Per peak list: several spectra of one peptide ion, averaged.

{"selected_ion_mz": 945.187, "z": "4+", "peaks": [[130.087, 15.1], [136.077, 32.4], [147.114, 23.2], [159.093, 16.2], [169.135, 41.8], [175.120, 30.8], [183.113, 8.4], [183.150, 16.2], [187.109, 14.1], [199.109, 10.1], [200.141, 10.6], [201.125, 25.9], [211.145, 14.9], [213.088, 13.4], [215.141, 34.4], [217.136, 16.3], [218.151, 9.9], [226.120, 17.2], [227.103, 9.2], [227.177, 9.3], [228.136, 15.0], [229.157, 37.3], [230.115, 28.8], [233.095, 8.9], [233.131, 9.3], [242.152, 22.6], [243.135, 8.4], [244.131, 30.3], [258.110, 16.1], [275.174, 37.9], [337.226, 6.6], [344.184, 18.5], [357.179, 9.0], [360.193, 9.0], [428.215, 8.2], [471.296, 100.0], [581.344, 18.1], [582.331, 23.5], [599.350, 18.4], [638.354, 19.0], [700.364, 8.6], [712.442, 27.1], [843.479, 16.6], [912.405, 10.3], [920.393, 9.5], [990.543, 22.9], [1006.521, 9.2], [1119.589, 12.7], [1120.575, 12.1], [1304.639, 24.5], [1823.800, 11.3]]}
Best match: YSMPVPMM(+15.99)N(+0.98)IIN(+0.98)GGEHADNNVDIQEFMIQPVGAK
Conf.: 0.20
Competing matches: YSMPVPM(+15.99)MN(+0.98)IIN(+0.98)GGEHADNNVDIQEFMIQPVGAK [0.20]; YSM(+15.99)PVPMMNIIN(+0.98)GGEHADNN(+0.98)VDIQEFMIQPVGAK [0.10]; YSM(+15.99)PVPMMN(+0.98)IIN(+0.98)GGEHADNNVDIQEFMIQPVGAK [0.10]
The fragments leave the site open.
Peak assignments for the leading candidate: {"130.087": "y1-NH3+", "136.077": "imm(Y)", "147.114": "y1+", "200.141": "y2-H2O+", "201.125": "y2-NH3+", "218.151": "y2+", "228.136": "internal VGA", "233.095": "b2-H2O+", "275.174": "y3+", "357.179": "internal DIQ", "471.296": "y5+", "582.331": "y6-NH3+", "599.350": "y6+", "712.442": "y7+", "843.479": "y8+", "990.543": "y9+", "1119.589": "y10+", "1120.575": "y10+ 13C"}

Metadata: This one is from Escherichia coli. Peptide fragmentation: HCD.